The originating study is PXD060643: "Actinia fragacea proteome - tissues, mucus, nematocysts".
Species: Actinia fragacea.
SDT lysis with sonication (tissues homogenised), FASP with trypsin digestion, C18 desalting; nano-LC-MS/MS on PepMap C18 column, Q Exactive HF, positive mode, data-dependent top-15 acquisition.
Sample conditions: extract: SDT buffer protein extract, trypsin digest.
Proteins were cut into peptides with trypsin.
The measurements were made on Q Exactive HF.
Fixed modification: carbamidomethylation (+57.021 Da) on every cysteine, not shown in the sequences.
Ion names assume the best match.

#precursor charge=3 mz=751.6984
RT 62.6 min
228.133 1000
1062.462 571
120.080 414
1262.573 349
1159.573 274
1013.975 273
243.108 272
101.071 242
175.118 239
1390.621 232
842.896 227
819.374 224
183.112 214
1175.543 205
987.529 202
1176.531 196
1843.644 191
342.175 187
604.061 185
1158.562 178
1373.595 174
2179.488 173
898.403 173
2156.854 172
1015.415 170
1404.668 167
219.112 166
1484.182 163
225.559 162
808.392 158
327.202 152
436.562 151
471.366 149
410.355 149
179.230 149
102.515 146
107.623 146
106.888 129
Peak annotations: 101.071 -> immonium Q | 120.080 -> immonium F | 175.118 -> y1 | 228.133 -> b2 | 243.108 -> internal NQ | 327.202 -> b3 | 342.175 -> internal VNQ | 819.374 -> y6 | 842.896 -> y13^2+ | 898.403 -> y14-NH3^2+ | 1062.462 -> y8 | 1175.543 -> y9 | 1262.573 -> y10 | 1373.595 -> y11-NH3 | 1390.621 -> y11
Best candidate: LNVNQFFQSLNEEEEEKR
Assignment confidence: confident
Alternatives: none in contention
Molecular formula: C97H149N27O35 | Precursor mass error: +1.1 ppm | Bond coverage: 9 of 17 | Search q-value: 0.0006 | Protein match: Trichohyalin-like isoform X1 (LOC116302387, A0A6P8IMB6) | Position in protein: 2299-2316 | Observed mass: 2252.073 Da | Stretches of unproven order: L1-N2, N4-Q5, N11-E12, E13-K17